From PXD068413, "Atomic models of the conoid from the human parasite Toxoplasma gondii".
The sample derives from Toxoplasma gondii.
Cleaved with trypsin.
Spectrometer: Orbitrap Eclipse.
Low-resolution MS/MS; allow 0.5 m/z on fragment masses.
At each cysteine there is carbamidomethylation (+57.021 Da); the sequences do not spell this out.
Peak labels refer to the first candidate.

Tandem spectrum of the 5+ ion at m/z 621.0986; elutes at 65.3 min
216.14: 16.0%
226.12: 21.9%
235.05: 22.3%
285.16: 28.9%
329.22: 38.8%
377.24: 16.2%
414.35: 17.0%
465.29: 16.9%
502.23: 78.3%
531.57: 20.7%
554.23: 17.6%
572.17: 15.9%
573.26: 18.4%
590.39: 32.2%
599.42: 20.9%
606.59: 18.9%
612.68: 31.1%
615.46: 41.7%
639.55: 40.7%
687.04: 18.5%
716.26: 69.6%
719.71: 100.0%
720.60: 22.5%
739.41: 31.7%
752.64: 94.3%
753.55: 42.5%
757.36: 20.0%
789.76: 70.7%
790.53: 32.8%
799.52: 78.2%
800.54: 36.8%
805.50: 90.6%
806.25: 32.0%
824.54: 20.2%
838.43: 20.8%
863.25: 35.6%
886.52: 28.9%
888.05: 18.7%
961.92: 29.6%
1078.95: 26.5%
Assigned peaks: 235.05 y4++, 531.57 y8++, 639.55 y10++ +SE, 752.64 y12++ +PE, 888.05 y15++ +SAL, 961.92 y16++ +F, 687.04 y17+++ +H, 1078.95 y18++ +P, 719.71 y18+++, 757.36 y19+++ +I, 838.43 y22+++ +VGS, 590.39 b6, 226.12 b2-H2O, 572.17 b6-H2O, 573.26 b6-NH3, 216.14 a2
Call: ENSSTAVGSIPHFSALPESEWDYKQHGK - 90%
PTMs: none | Calculated monoisotopic mass: 3100.4526 Da | Precursor mass error: +1.3 ppm | Matched intensity: 36% | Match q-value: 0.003 | Source protein: Alpha-carbonic anhydrase domain-containing protein (TGME49_297070, S8FBC4) | Position in protein: 101-128 | Taxon: Toxoplasma gondii | Measured neutral mass: 3100.457 Da